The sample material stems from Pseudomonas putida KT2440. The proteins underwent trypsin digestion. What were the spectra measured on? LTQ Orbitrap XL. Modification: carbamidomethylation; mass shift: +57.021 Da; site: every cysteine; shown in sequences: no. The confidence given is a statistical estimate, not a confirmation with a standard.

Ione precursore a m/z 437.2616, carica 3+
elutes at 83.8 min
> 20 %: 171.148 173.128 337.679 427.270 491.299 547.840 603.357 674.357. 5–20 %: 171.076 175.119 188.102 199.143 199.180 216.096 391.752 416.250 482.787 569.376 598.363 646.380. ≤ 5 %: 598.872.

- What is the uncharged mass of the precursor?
  Subtract 1.00728 from the m/z and multiply the result by 3: 1308.763 Da.

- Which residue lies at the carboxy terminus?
  Arginine (R)

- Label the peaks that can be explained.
  175.119 = y1 +R, 569.376 = y5, 391.752 = y7++ +GR, 427.270 = y8++ +A, 491.299 = y9++ +Q, 547.840 = y10++ +L, 598.363 = y11++ +T, 216.096 = b2 +NT, 482.787 = y9-NH3++, 188.102 = a2

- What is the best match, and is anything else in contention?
  NTLQAGRPAILR, very strong, 99%

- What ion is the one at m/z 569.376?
  Assignment for m/z 569.376: y5, i.e. the last 5 residues (PAILR), charge 1+.

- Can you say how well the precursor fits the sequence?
  The calculated m/z comes out at 437.2615, for an error of +0.3 ppm.

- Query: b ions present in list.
  b2.

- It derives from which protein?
  Phosphoenolpyruvate synthase (ppsA, Q88L53), residues 241 to 252.